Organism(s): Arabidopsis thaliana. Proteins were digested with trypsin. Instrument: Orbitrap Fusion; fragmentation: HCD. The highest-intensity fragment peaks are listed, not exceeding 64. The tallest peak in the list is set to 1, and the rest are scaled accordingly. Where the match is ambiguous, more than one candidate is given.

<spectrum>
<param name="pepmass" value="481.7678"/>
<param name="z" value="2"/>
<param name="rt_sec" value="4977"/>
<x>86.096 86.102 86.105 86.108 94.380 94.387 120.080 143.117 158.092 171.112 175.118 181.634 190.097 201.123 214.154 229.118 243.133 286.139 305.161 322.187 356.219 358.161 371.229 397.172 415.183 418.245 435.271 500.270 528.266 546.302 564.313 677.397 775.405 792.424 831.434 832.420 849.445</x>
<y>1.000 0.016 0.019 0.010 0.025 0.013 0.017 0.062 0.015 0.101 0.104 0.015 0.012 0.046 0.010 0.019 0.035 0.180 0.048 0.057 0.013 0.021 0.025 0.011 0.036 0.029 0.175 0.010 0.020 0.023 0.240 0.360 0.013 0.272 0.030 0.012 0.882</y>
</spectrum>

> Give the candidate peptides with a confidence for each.
IGDLELFR - 0.99

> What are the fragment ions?
86.096: imm. L/I | 120.080: imm. F | 143.117: a2 | 158.092: y1-NH3 | 171.112: b2 | 175.118: y1 | 201.123: internal DL-CO | 229.118: internal DL | 243.133: internal LE | 286.139: b3 | 305.161: y2-NH3 | 322.187: y2 | 356.219: internal LEL | 358.161: internal DLE | 415.183: internal GDLE | 418.245: y3-NH3 | 435.271: y3 | 500.270: a5 | 528.266: b5 | 546.302: y4-H2O | 564.313: y4 | 677.397: y5 | 792.424: y6 | 831.434: y7-H2O | 832.420: y7-NH3 | 849.445: y7

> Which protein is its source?
26S proteasome non-ATPase regulatory subunit 3 homolog A (RPN3A, Q9LNU4), residues 322 to 329 (shared; other genes: 3).

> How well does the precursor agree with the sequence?
A theoretical m/z of 481.7689 puts the error at -2.3 ppm.

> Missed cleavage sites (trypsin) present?
No missed cleavages.